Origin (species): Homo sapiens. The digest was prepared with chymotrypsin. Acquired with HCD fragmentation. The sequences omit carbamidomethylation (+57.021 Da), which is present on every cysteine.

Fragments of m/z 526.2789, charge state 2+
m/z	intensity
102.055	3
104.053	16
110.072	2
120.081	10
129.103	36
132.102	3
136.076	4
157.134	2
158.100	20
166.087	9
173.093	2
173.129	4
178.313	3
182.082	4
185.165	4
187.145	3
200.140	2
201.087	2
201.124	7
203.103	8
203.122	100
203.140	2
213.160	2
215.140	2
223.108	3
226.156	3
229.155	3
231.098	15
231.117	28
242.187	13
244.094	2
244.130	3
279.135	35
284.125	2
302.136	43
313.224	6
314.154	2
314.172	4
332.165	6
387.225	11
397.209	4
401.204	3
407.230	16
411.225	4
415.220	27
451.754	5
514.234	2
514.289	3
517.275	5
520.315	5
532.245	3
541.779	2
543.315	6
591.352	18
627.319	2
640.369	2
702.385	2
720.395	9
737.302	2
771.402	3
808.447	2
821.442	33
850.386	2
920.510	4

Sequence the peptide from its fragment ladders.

Precursor m/z 526.2789, charge 2+, neutral mass 1050.543 Da.

y series, read from the C-terminus, beginning at water plus a proton (19.018):
y1 182.082: +163.064 = Y
y2 279.135: +97.053 = P
y3 407.230: +128.095 = K
y4 520.315: +113.085 = L/I
y5 591.352: +71.037 = A
y6 720.395: +129.043 = E
y7 821.442: +101.047 = T
y8 920.510: +99.068 = V
Gap between the last y ion and the whole peptide (MH+): 131.04 = M

Take a proton (1.007) as the start and read the b series from the N-terminus:
b2 231.117: +230.110 = a mass that would fit E + T, or M + V
b3 332.165: +101.048 = T
b5 532.245: +200.080 = a mass that would fit A + E

The matched peptide is MVTEALKPY, calculated mass 1050.542 Da. The steps do not tell L from I, so the letters chosen there are not shown by the ladders.

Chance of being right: 99%
Marked peaks: 182.082 is y1; 279.135 is y2; 407.230 is y3; 520.315 is y4; 591.352 is y5; 720.395 is y6; 821.442 is y7; 411.225 is y7^2; 920.510 is y8; 231.117 is b2; 332.165 is b3; 532.245 is b5; 702.385 is y6-18; 451.754 is y8-18^2; 314.154 is b3-18; 514.234 is b5-18; 627.319 is b6-18; 203.122 is a2; 517.275 is precursor-18^2; 173.093 is int(EA-28); 173.129 is int(VT-28); 201.087 is int(EA); 201.124 is int(VT); 203.103 is int(TE-28); 226.156 is int(KP); 231.098 is int(TE); 242.187 is int(LK); 284.125 is int(TEA-18); 302.136 is int(TEA); 313.224 is int(ALK); 314.172 is int(EAL); 401.204 is int(VTEA); 415.220 is int(TEAL); 102.055 is Imm-E; 104.053 is Imm-M; 136.076 is Imm-Y